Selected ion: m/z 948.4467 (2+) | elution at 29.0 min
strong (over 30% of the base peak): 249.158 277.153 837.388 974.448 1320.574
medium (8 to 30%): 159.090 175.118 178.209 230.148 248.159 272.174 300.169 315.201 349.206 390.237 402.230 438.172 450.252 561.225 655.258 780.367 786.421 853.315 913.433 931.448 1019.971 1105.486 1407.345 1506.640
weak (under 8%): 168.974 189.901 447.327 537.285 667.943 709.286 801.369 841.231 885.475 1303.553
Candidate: IYLWSQMHGNESTTTK (confident)
Mods: none
Elemental formula: C83H126N22O27S
Share of listed intensity explained: 72%
Cleavages seen: 11 of 15
Source protein: Peptidase family M14-like protein (Fjoh_2804, A5FG45)
Organism: Flavobacterium johnsoniae
Order taken from the database: I1-Y2, S5-Q6, N10-E11, T15-K16
Assigned peaks:
Imm-W	159.090
y2-H2O	230.148
y2	248.159
a2	249.158
LW-CO internal	272.174
b2	277.153
LW internal	300.169
y3	349.206
b3	390.237
HGNE internal	438.172
y4	450.252
y5	537.285
y7	780.367
y14-H2O²⁺	801.369
y8	837.388
y9	974.448
y10	1105.486
y12-NH3	1303.553
y12	1320.574
y13	1506.640

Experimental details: The sample originates from Flavobacterium johnsoniae UW101. Sample conditions: strain: UW101; material: soluble fraction; extract: SDS-PAGE gel bands, trypsin digest. Digest: trypsin. Measured on Orbitrap Fusion Lumos.